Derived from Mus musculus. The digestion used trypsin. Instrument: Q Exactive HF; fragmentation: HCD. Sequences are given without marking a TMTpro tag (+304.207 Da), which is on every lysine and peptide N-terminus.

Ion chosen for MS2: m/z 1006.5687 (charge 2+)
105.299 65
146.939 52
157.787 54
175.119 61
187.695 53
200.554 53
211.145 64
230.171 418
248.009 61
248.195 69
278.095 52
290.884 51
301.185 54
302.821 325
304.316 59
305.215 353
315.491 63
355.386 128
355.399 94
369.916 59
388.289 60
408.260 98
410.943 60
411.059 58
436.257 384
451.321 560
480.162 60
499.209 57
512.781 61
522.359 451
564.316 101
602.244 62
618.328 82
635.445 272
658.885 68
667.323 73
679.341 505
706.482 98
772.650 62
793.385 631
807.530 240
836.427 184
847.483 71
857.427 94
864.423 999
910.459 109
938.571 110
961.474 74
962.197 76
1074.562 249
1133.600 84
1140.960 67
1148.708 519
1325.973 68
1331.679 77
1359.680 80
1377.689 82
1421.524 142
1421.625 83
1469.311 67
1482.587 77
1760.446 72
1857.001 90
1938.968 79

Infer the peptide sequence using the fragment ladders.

Neutral precursor mass: 2011.123 Da, from m/z 1006.5687 at charge 2+.

We read the y series from the C-terminus, starting from water plus a proton (19.018):
y1 451.321: +432.303 = K(+304.21)
y2 522.359: +71.038 = A
y3 635.445: +113.086 = L/I
y4 706.482: +71.037 = A
y5 807.530: +101.048 = T
y6 938.571: +131.041 = M
y8 1148.708: +210.137 = possibly L/I + P
Delta mass, final y ion to intact peptide (MH+): 863.42 = an unread stretch

From the N-terminus, the b series, with one proton (1.007) as its origin:
b1 436.257: +435.250 = M with the terminal +304.21
b2 564.316: +128.059 = Q
b3 679.341: +115.025 = D
b4 793.385: +114.044 = N
b5 864.423: +71.038 = A
b6 961.474: +97.051 = P
b7 1074.562: +113.088 = L/I
b? 1377.689: +303.127 = possibly M(+15.99) + R
Subtracting water and the last b ion from MH+: 616.43 = an unread stretch

The sequence assigned to this spectrum is MQDNAPLMTALAK, and its computed mass is 2011.109 Da. The steps do not tell L from I, so the letters chosen there are not shown by the ladders.

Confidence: 0.99
Ions assigned:
  211.145 PL internal
  305.215 tag ion
  408.260 a1
  436.257 b1
  451.321 y1
  522.359 y2
  564.316 b2
  635.445 y3
  658.885 y10-NH3^2
  679.341 b3
  706.482 y4
  793.385 b4
  807.530 y5
  836.427 a5
  864.423 b5
  938.571 y6
  961.474 b6
  1074.562 b7
  1148.708 y8
  1359.680 b10-H2O
  1377.689 b10